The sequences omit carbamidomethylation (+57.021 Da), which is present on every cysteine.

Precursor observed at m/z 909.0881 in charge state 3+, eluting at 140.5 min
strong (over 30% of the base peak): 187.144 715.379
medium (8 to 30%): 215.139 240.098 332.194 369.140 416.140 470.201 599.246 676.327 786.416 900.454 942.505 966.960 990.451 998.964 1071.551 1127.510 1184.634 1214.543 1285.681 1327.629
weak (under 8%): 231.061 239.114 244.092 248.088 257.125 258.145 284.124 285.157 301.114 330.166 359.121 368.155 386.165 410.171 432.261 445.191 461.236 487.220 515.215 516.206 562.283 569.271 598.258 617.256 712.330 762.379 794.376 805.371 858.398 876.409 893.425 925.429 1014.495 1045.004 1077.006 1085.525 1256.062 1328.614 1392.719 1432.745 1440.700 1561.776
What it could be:
* TIDDQGVFFDM(+15.99)LLSHNAENTEGQK (confidence 0.99)
Mods: oxidation on M11; Molecular formula: C116H177N31O43S; Theoretical neutral mass: 2724.2337 Da; Precursor mass error: +3.2 ppm; Matched intensity: 55%; Protein match: Amiloride-sensitive sodium channel (del-6, Q8MPW0); Residues: 254-277; Precursor neutral mass: 2724.242 Da; Residues whose order the peaks leave open: T1-I2, G6-V7, F9-D10, G22-K24
Annotation: y3 at 332.194; y4 at 461.236; y5 at 562.283; y6 at 676.327; y7 at 805.371; y9 at 990.451; y10 at 1127.510; y11 at 1214.543; y12 at 1327.629; y13 at 1440.700; y14^2 at 794.376; y17^2 at 998.964; y19^2 at 1077.006; y22^2 at 1256.062; b2 at 215.139; b3 at 330.166; b4 at 445.191; b8 at 876.409; b16^2 at 925.429; y2-NH3 at 258.145; y9-NH3^2 at 487.220; y14-CH4SO^2 at 762.379; y17-CH4SO^2 at 966.960; y19-CH4SO^2 at 1045.004; b8-H2O at 858.398; a2 at 187.144; int. DD at 231.061; int. DQ at 244.092; int. QGV at 285.157; int. DQG at 301.114; int. DDQ at 359.121; int. FFD at 410.171; int. DDQG at 416.140

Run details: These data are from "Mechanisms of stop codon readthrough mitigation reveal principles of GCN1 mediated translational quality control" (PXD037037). Species in the dataset: Caenorhabditis elegans and Homo sapiens. Digestion was done with trypsin. MS/MS on Q Exactive HF, fragmentation by HCD.